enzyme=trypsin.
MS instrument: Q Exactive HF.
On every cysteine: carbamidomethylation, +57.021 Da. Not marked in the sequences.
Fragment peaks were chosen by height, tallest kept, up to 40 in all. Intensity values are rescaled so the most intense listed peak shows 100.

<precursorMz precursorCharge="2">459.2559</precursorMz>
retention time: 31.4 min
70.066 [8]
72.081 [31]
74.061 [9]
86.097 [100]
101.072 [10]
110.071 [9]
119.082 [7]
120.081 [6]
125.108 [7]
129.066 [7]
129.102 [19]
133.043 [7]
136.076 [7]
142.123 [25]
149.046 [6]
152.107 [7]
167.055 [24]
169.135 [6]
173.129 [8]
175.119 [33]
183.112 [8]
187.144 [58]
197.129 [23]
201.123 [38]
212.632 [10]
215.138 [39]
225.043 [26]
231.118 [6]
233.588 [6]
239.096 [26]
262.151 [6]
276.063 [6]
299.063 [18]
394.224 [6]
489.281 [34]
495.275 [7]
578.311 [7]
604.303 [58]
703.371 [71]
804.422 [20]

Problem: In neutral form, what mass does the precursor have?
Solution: 916.497 Da, obtained as 2 × (m/z − 1.00728).

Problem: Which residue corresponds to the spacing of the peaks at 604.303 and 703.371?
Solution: Difference 99.068, in line with valine (V) (residue mass 99.068).

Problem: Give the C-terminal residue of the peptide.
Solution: Arginine (R).

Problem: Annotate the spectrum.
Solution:
175.12 → y1 +R
262.15 → y2 +S
489.28 → y4 +QV
604.30 → y5 +D
703.37 → y6 +V
804.42 → y7 +T
215.14 → b2 +LT
197.13 → b2-H2O
187.14 → a2
173.13 → int. TV-CO
183.11 → int. TV-H2O
201.12 → int. TV
72.08 → Imm-V
74.06 → Imm-T
86.10 → Imm-L/I
101.07 → Imm-Q

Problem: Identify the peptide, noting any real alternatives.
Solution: LTVDQVSR, probability 99%

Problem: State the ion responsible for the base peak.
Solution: At m/z 86.097 the ion is Imm-L/I, which denotes the immonium ion of leucine or isoleucine.